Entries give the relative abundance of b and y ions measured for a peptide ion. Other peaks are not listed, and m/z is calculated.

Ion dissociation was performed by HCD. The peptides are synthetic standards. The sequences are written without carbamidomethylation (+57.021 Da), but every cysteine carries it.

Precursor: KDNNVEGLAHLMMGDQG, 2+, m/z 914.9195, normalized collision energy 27
m=204.10 i=217 y_2
m=244.13 i=135 b_2
m=507.19 i=258 y_5
m=539.77 i=239 b_10++
m=571.28 i=191 b_5
m=596.31 i=357 b_11++
m=638.23 i=376 y_6
m=661.83 i=438 b_12++
m=700.33 i=162 b_6
m=727.35 i=436 b_13++
m=751.31 i=117 y_7
m=755.86 i=154 b_14++
m=813.37 i=999 b_15++
m=870.43 i=265 b_8
m=877.40 i=808 b_16++
m=888.37 i=274 y_8
m=941.47 i=259 b_9
m=959.41 i=227 y_9
m=1078.53 i=209 b_10
m=1129.51 i=193 y_11
m=1191.61 i=257 b_11
m=1258.56 i=131 y_12
m=1322.65 i=232 b_12

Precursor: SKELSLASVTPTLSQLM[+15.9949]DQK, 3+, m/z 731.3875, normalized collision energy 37
m=147.11 i=756 y_1
m=173.09 i=60 b_3++
m=216.13 i=297 b_2
m=275.17 i=233 y_2
m=390.20 i=113 y_3
m=458.26 i=107 b_4
m=537.23 i=309 y_4
m=545.29 i=999 b_5
m=588.80 i=202 y_10++
m=650.32 i=275 y_5
m=729.41 i=150 b_7
m=816.45 i=258 b_8
m=865.41 i=421 y_7
m=978.49 i=239 y_8
m=1016.56 i=229 b_10
m=1176.59 i=286 y_10

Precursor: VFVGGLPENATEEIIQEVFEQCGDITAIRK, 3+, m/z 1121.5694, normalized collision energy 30
m=147.11 i=63 y_1
m=247.14 i=790 b_2
m=303.21 i=169 y_2
m=346.21 i=106 b_3
m=416.30 i=57 y_3
m=460.26 i=129 b_5
m=487.34 i=115 y_4
m=573.34 i=245 b_6
m=588.38 i=196 y_5
m=701.47 i=213 y_6
m=719.36 i=59 y_12++
m=873.52 i=151 y_8
m=897.45 i=114 y_15++
m=1033.55 i=179 y_9
m=1139.57 i=88 y_19++
m=1161.60 i=129 y_10
m=1190.10 i=71 y_20++
m=1282.64 i=93 y_22++
m=1290.65 i=130 y_11
m=1395.68 i=999 y_24++
m=1437.72 i=320 y_12
m=1509.25 i=161 y_27++
m=1536.78 i=137 y_13
m=1665.83 i=98 y_14
m=1793.89 i=105 y_15

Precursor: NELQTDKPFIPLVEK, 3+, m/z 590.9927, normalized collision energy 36
m=147.11 i=214 y_1
m=244.09 i=545 b_2
m=276.16 i=281 y_2
m=293.18 i=91 y_5++
m=357.18 i=174 b_3
m=375.22 i=272 y_3
m=471.79 i=59 y_8++
m=485.24 i=11 b_4
m=488.31 i=85 y_4
m=535.83 i=44 y_9++
m=585.36 i=999 y_5
m=593.35 i=5 y_10++
m=643.87 i=27 y_11++
m=698.44 i=103 y_6
m=701.31 i=13 b_6
m=707.90 i=20 y_12++
m=764.44 i=36 y_13++
m=828.96 i=4 y_14++
m=845.51 i=59 y_7
m=942.57 i=316 y_8
m=1070.66 i=30 y_9
m=1073.53 i=8 b_9
m=1185.69 i=23 y_10
m=1286.74 i=31 y_11

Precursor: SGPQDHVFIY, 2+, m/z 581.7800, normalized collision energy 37
m=145.06 i=151 b_2
m=182.08 i=942 y_1
m=242.11 i=27 b_3
m=295.17 i=232 y_2
m=311.63 i=127 b_6++
m=361.17 i=96 b_7++
m=370.17 i=50 b_4
m=434.70 i=24 b_8++
m=485.20 i=87 b_5
m=622.26 i=790 b_6
m=678.36 i=25 y_5
m=721.33 i=999 b_7
m=868.39 i=708 b_8
m=981.48 i=60 b_9

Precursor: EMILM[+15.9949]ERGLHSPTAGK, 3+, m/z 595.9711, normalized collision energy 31
m=147.11 i=354 y_1
m=204.13 i=328 y_2
m=237.14 i=27 y_5++
m=261.09 i=397 b_2
m=275.17 i=244 y_3
m=349.19 i=200 y_7++
m=374.17 i=61 b_3
m=376.22 i=78 y_4
m=434.24 i=33 y_9++
m=473.27 i=774 y_5
m=487.26 i=21 b_4
m=512.29 i=250 y_10++
m=545.28 i=22 b_9++
m=560.30 i=661 y_6
m=576.81 i=306 y_11++
m=613.80 i=70 b_10++
m=650.33 i=472 y_12++
m=657.32 i=77 b_11++
m=697.36 i=250 y_7
m=706.87 i=999 y_13++
m=756.37 i=69 b_13++
m=763.41 i=680 y_14++
m=820.40 i=125 b_15++
m=828.93 i=91 y_15++
m=867.47 i=29 y_9
m=976.46 i=32 b_8
m=1023.57 i=37 y_10
m=1089.54 i=61 b_9
m=1226.60 i=38 b_10
m=1313.63 i=30 b_11

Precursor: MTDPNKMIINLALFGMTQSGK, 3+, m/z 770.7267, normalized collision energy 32
m=147.11 i=57 y_1
m=204.13 i=77 y_2
m=233.10 i=138 b_2
m=291.17 i=217 y_3
m=348.12 i=115 b_3
m=419.22 i=129 y_4
m=428.21 i=28 y_8++
m=466.22 i=48 b_8++
m=520.27 i=329 y_10++
m=520.27 i=329 y_5
m=522.76 i=77 b_9++
m=559.22 i=31 b_5
m=579.79 i=342 b_10++
m=636.33 i=259 b_11++
m=651.31 i=175 y_6
m=671.85 i=55 b_12++
m=687.31 i=66 b_6
m=708.33 i=999 y_7
m=812.43 i=73 y_15++
m=818.35 i=186 b_7
m=855.40 i=966 y_8
m=931.44 i=359 b_8
m=968.49 i=566 y_9
m=1039.52 i=395 y_10
m=1039.54 i=395 y_19++
m=1044.52 i=205 b_9
m=1152.61 i=42 y_11
m=1158.56 i=317 b_10
m=1266.65 i=59 y_12
m=1271.65 i=33 b_11
m=1342.69 i=65 b_12
m=1379.74 i=25 y_13

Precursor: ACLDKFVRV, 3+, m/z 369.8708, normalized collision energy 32
m=118.09 i=86 y_1
m=232.08 i=121 b_2
m=274.19 i=356 y_2
m=324.71 i=180 y_5++
m=373.26 i=457 y_3
m=382.23 i=155 y_6++
m=438.77 i=98 y_7++
m=518.78 i=215 y_8++
m=520.32 i=999 y_4
m=648.42 i=549 y_5
m=763.45 i=832 y_6
m=876.53 i=53 y_7